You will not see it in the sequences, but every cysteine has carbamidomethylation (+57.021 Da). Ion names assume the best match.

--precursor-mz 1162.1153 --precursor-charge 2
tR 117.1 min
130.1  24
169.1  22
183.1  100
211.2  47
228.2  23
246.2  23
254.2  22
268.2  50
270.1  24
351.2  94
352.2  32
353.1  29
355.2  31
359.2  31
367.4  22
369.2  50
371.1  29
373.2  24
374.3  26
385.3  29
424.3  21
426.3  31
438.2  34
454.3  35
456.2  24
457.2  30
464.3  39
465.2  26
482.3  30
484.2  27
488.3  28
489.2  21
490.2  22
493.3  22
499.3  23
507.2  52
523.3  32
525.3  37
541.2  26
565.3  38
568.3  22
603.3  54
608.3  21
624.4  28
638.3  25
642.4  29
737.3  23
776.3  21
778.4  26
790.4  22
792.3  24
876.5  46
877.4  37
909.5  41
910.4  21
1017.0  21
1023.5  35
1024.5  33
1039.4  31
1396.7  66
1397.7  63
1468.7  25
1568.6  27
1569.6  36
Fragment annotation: y(3) = 359.2, y(4) = 488.3, y(5) = 603.3, y(7) = 876.5, y(8) = 1023.5, y(11) = 1396.7, y(13) = 1568.6, b(4) = 371.1, b(5) = 484.2, b(6) = 541.2, b(7) = 642.4, y(1)-NH3 = 130.1, y(2)-H2O = 228.2, b(2)-H2O = 169.1, b(6)-H2O = 523.3, b(7)-H2O = 624.4, b(8)-H2O = 737.3, b(10)-H2O = 909.5, a(5) = 456.2, y(2) or a(3) = 246.2, b(10)-H2O 13C = 910.4, y(11) 13C = 1397.7
Peptide candidates: {"VSSPIGTITAPLYFSWDELVK": "99%"}
Modified residues: none; Elemental formula: C110H167N23O32; Monoisotopic mass: 2322.2148 Da; Explained intensity: 34%; Backbone bonds with an ion: 11 of 20; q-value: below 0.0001; Source protein: Putative virion structural protein 2 (SPN3US_0048, G5DEE1); Organism: Salmonella phage; Observed mass: 2322.216 Da; Order taken from the database: V1-P4, T9-A10, P11-Y13, S15-W16, L19-K21

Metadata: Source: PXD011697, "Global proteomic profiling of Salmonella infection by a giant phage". Taxonomy: Salmonella phage SPN3US. The sample: material: cells; medium: M9CA medium with glucose. The proteins had been digested by trypsin. The spectra were recorded on Orbitrap Fusion Lumos. Fragment tolerance: 0.5 m/z.